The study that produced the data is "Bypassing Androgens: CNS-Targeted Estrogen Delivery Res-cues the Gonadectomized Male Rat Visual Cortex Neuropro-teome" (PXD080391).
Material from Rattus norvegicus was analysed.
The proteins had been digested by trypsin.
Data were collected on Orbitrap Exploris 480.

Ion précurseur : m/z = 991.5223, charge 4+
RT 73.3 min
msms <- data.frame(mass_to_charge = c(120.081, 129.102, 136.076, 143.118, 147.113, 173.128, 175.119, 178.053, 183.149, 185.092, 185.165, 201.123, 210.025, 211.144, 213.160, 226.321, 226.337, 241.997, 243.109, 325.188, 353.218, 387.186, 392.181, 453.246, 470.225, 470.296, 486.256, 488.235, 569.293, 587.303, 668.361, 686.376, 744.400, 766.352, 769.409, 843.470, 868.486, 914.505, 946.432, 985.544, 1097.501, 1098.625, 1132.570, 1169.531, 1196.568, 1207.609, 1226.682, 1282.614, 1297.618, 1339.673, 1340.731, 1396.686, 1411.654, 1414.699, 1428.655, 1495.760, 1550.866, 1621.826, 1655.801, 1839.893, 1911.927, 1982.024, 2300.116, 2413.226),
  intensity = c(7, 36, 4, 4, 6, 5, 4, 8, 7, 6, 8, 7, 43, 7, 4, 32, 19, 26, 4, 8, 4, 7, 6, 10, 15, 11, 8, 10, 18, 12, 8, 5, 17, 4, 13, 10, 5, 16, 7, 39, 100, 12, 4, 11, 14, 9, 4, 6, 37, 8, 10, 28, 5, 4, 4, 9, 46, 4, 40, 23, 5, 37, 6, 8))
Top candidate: VLKEVESVTPEHC[Carbamidomethyl]IFASNTSALPINQIAAVSQRPEK
Confidence: 90%
Chemical formula: C173H284N48O56S
Calculated monoisotopic mass: 3962.0572 Da
Intensity explained: 30%
Backbone bonds with an ion: 12 of 35
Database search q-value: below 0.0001
Species: Rattus norvegicus
Observed mass: 3962.060 Da
Stretches of unproven order: V1-L2, K3-E4, V5-I14, F15-A21, P23-I24, I27-A28, S31-E35
Ion assignments: 147.113 y1, 744.400 y6, 843.470 y7, 914.505 y8, 1098.625 y10, 1226.682 y11, 1340.731 y12, 1550.866 y14, 213.160 b2, 470.296 b4, 1621.826 b14, 2300.116 b21, 2413.226 b22, 129.102 y1-H2O, 185.165 a2, 1982.024 precursor++, 325.188 int(PIN), 453.246 int(PINQ), 486.256 int(KEVE), 120.081 imm. F